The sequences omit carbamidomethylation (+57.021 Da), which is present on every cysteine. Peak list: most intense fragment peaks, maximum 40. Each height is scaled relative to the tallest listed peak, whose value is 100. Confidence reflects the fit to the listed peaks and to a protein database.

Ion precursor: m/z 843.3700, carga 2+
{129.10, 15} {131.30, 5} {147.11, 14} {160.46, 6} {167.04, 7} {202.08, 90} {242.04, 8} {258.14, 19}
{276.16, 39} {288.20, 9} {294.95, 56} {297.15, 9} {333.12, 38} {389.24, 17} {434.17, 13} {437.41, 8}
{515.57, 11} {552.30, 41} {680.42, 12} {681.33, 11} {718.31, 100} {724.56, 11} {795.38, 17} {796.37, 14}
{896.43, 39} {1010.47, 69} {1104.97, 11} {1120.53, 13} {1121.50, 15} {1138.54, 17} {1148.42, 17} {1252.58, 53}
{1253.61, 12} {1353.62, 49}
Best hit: SNMTNQNTNEYLEK [0.90]
PTMs: none | Calculated mass: 1684.7363 Da | Bond coverage: 11 of 13 | Source protein: Histone deacetylase 1 (HDAC1, Q13547) | Position in protein: 348-361 | Observed mass: 1684.725 Da | Stretches of unproven order: S1-N2, N9-E10
Annotated peaks: 129.10 [y1-H2O], 147.11 [y1], 202.08 [b2], 258.14 [y2-H2O], 276.16 [y2], 333.12 [b3], 389.24 [y3], 434.17 [b4], 552.30 [y4], 795.38 [y6], 896.43 [y7], 1010.47 [y8], 1120.53 [y9-H2O], 1121.50 [y9-NH3], 1138.54 [y9], 1252.58 [y10], 1353.62 [y11]

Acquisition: The sample is from Homo sapiens. The peptide ions were fragmented by HCD.